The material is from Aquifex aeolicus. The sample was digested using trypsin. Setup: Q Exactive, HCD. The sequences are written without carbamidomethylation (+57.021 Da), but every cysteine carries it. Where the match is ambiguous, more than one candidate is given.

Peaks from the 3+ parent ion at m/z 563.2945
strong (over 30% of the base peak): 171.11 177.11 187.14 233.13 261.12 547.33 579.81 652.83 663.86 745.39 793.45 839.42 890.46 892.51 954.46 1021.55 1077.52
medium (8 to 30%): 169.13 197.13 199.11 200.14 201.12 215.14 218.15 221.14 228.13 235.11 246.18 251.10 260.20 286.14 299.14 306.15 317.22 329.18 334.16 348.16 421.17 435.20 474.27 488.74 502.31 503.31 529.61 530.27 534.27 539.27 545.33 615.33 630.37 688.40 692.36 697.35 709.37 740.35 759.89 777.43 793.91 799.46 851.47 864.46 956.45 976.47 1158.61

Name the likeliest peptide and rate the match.
#1 TPYPAHEVYQELLK, secure

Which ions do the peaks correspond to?
171.11,a2
187.14,y3(2+)
199.11,b2
260.20,y2
306.15,PAH internal
334.16,b6(2+)
421.17,YQE internal
435.20,PAHE internal
529.61,y13(3+)
534.27,PAHEV internal
579.81,y9(2+)
615.33,y10(2+)
663.86,y11(2+)
745.39,y12(2+)
793.45,y6
793.91,y13(2+)
892.51,y7
1021.55,y8
1158.61,y9